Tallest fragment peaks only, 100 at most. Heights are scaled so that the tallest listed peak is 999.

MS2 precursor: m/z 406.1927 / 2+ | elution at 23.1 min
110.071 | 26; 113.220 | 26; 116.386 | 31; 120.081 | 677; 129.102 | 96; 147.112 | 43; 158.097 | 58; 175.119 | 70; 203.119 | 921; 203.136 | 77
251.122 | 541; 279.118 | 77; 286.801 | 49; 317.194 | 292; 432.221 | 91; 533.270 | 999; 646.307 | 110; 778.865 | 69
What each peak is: y5 = 533.27, immonium F = 120.08, a2 = 251.12, y3 = 317.19, y4 = 432.22, b2 = 279.12, y1 = 175.12
Putative peptide: FMTDAAR
Assignment confidence: confident
Elemental formula: C34H54N10O11S
Error: +1.8 ppm
Explained intensity: 65%
Cleavages seen: 4 of 6
From protein: Juxtaposed with another zinc finger protein 1 (JAZF1, Q86VZ6)
Taxon: Homo sapiens
Measured neutral mass: 810.371 Da
Residues whose order the peaks leave open: F1-M2

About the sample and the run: Species of origin: Homo sapiens. The enzyme used for digestion was trypsin. Fragmented by HCD.